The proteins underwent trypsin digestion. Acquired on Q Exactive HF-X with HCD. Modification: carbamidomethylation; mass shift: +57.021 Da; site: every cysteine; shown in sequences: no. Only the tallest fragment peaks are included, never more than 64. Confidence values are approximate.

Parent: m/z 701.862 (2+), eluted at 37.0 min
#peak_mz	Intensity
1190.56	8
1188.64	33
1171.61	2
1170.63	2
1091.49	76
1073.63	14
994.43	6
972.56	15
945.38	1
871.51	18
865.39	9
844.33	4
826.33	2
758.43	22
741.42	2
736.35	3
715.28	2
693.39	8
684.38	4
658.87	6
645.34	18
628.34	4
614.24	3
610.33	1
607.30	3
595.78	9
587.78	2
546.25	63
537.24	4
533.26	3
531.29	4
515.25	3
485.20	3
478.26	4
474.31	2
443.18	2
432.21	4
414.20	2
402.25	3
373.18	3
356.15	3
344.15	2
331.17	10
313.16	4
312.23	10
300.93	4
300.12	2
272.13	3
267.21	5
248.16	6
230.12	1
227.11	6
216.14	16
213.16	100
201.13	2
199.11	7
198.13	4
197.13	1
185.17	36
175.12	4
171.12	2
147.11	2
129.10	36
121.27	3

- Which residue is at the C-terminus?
  The residue is lysine (K).

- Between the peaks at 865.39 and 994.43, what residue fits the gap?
  The gap amounts to 129.04; the matching residue is glutamate (E) at residue mass 129.04.

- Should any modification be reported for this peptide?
  No.

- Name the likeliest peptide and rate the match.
  VLVPEEEETETK, probability 0.99

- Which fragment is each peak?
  {"y1": 147.11, "y2": 248.16, "y4": 478.26, "y5": 607.30, "y6": 736.35, "y7": 865.39, "y8": 994.43, "y9": 1091.49, "y9++": 546.25, "y10": 1190.56, "y10++": 595.78, "b2": 213.16, "b3": 312.23, "y1-H2O": 129.10, "y9-H2O++": 537.24, "a2": 185.17, "internal-VP": 197.13, "internal-PE-CO": 199.11, "internal-PE": 227.11, "internal-PEE": 356.15, "internal-PEEE": 485.20, "internal-PEEEE": 614.24, "internal-PEEEET": 715.28}

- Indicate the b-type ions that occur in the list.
  b2 and b3.

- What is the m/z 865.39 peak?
  m/z: 865.39 | Ion: y7 | Description: the last 7 residues (EEETETK), charge 1+